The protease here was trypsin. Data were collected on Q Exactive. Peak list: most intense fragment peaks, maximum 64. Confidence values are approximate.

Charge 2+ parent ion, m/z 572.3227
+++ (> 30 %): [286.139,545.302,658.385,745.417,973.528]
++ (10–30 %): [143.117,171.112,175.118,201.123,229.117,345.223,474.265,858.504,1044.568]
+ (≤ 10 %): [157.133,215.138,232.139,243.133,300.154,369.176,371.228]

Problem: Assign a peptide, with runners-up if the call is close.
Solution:
1) VADLSLAELGR - 99%

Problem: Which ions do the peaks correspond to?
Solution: 143.117 [a2] | 171.112 [b2] | 175.118 [y1] | 201.123 [internal LS] | 215.138 [internal EL-CO] | 229.117 [internal DL] | 232.139 [y2] | 243.133 [internal EL] | 286.139 [b3] | 300.154 [internal ADL] | 345.223 [y3] | 474.265 [y4] | 545.302 [y5] | 658.385 [y6] | 745.417 [y7] | 858.504 [y8] | 973.528 [y9] | 1044.568 [y10]

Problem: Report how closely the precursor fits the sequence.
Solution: The theoretical value, m/z 572.3220, yields a relative error of +1.1 ppm.